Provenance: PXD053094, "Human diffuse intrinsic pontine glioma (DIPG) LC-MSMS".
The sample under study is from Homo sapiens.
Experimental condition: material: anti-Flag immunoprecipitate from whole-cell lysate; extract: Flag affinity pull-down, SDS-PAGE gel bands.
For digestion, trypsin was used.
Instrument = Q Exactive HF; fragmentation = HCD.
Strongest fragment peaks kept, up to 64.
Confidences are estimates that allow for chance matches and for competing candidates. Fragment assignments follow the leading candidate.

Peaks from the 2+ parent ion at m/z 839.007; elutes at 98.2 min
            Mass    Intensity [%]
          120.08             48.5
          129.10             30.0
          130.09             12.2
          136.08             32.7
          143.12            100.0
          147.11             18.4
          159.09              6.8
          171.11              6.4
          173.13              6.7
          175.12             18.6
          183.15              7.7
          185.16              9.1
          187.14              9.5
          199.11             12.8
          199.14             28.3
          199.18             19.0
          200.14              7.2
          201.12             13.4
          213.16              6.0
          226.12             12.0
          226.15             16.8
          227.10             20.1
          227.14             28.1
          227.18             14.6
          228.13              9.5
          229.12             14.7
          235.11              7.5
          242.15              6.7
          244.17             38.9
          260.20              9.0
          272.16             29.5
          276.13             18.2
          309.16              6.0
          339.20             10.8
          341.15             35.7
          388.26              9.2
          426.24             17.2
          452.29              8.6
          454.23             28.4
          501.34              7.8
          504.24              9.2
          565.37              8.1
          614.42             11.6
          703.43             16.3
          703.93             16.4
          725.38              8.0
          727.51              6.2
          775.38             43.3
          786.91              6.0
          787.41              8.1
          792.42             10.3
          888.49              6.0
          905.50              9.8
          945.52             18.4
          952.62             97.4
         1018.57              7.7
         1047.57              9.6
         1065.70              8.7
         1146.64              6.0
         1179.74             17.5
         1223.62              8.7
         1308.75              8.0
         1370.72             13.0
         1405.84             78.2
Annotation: y1 (147.11), y2 (260.20), y3 (388.26), y4 (501.34), y5 (614.42), y6 (727.51), y8 (952.62), y9 (1065.70), y10 (1179.74), y12 (1405.84), y12²⁺ (703.43), b1 (171.11), b2 (272.16), b6 (725.38), y1-H2O (129.10), y1-NH3 (130.09), a1 (143.12), a2 (244.17), int(TP) (199.11), int(IL-CO) (199.18), int(NL-CO) (200.14), int(PQ) (226.12), int(PE) (227.10), int(IL) (227.18), int(NL) (228.13), int(QI) (242.15), int(LPQ) (339.20), int(PEN) (341.15), int(LPQI) (452.29), int(PENL) (454.23), int(PQILL) (565.37), y12²⁺ M+1 (703.93)
What it could be:
- [Carbamidomethyl]-ITPENLPQILLQLK (confidence 90%)
Modified residues: carbamidomethylation on the N-terminus; Monoisotopic mass: 1675.9873 Da; Explained intensity: 61%; Cleavages seen: 11 of 13; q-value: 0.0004; Taxon: Homo sapiens; Residues whose order the peaks leave open: P3-E4, P7-Q8